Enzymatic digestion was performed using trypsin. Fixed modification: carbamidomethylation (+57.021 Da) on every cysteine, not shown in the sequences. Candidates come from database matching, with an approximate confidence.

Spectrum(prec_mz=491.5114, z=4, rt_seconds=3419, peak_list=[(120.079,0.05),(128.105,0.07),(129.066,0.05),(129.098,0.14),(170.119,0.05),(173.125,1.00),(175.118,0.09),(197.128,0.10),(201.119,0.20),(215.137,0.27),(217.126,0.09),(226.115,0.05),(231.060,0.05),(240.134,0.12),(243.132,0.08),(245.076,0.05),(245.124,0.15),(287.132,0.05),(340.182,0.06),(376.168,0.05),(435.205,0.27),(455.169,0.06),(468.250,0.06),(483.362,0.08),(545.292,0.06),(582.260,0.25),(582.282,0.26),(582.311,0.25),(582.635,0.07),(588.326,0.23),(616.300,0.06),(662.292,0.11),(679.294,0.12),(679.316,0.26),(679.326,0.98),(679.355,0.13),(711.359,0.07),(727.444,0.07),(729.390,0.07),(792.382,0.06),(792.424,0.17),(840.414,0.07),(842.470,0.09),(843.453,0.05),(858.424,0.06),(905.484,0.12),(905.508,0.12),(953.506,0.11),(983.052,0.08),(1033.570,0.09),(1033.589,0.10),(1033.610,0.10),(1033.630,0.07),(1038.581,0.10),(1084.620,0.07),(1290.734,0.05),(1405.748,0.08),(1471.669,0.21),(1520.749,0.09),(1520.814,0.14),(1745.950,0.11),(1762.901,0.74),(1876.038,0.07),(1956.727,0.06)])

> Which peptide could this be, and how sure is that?
SIEIDDEKKLLPFMER
Confidence: 99%

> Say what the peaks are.
| m/z | ion |
|---|---|
| 175.118 | y1 |
| 435.205 | y3 |
| 582.260 | y4 |
| 679.326 | y5 |
| 905.484 | y7 |
| 1033.589 | y8 |
| 1290.734 | y10 |
| 1405.748 | y11 |
| 1520.749 | y12 |
| 545.292 | y13+++ |
| 1762.901 | y14 |
| 287.132 | y2-NH3 |
| 662.292 | y5-NH3 |
| 376.168 | int. PFM |
| 483.362 | int. KKLL |
| 120.079 | imm F |

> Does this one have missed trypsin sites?
2 missed: after K8 and K9.

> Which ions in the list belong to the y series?
y1, y3, y4, y5, y7, y8, y10, y11, y12, y13 and y14.

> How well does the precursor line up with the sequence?
Theoretical m/z 491.5106; mass error +1.7 ppm.

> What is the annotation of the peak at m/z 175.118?
Identity of m/z 175.118: y1 - the last residue (R), charge 1+.